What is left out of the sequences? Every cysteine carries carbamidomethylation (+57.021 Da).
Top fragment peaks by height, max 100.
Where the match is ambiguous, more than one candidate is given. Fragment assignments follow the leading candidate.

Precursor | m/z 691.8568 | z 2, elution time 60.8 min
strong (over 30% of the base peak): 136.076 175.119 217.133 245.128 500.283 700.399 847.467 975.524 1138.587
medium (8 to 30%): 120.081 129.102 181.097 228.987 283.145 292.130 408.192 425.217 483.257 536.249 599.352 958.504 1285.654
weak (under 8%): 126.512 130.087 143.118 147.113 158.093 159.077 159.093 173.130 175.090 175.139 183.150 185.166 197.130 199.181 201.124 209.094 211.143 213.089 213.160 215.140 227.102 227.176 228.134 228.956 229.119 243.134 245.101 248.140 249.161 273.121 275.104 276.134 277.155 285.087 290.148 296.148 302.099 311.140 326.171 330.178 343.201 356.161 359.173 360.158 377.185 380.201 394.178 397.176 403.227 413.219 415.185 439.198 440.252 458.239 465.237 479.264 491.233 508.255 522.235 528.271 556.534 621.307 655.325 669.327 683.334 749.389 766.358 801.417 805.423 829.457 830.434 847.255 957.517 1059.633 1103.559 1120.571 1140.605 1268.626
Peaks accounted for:
120.081 immonium F
136.076 immonium Y
158.093 y1-NH3
173.130 int. TV-CO
175.119 y1
183.150 int. PI-CO
197.130 int. VP
201.124 int. TV
211.143 int. PI
217.133 a2
229.119 int. ID
245.128 b2
248.140 int. QF-CO
273.121 y2-NH3
276.134 int. QF
283.145 int. FY-CO
290.148 y2
292.130 int. YQ
311.140 int. FY
326.171 int. PID
359.173 int. QFT-H2O
377.185 int. QFT
380.201 a3
403.227 y3
408.192 b3
439.198 int. FYQ
479.264 y8-H2O^2
483.257 y4-NH3
500.283 y4
508.255 a4
536.249 b4
599.352 y5
700.399 y6
766.358 b6-H2O
829.457 y7-H2O
830.434 y7-NH3
847.467 y7
957.517 y8-H2O
958.504 y8-NH3
975.524 y8
1120.571 y9-H2O
1138.587 y9
1268.626 y10-NH3
1285.654 y10
Suggested sequence: PFYQFTVPIDR (confidence 99%)
Modifications: none
Chemical formula: C67H95N15O17
Monoisotopic mass: 1381.7030 Da
Precursor mass error: -2.9 ppm
Bond coverage: 10 of 10
Precursor neutral mass: 1381.699 Da
Specificity: one end was not made by the enzyme
Order taken from the database: none

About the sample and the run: Sample conditions: organism: Metallosphaera javensis and Candidatus Micrarchaeota ARM-1; material: whole cells; treatment: co-culture with symbiont ARM-1. Digestion enzyme: trypsin. These are HCD spectra acquired on Orbitrap Exploris 480.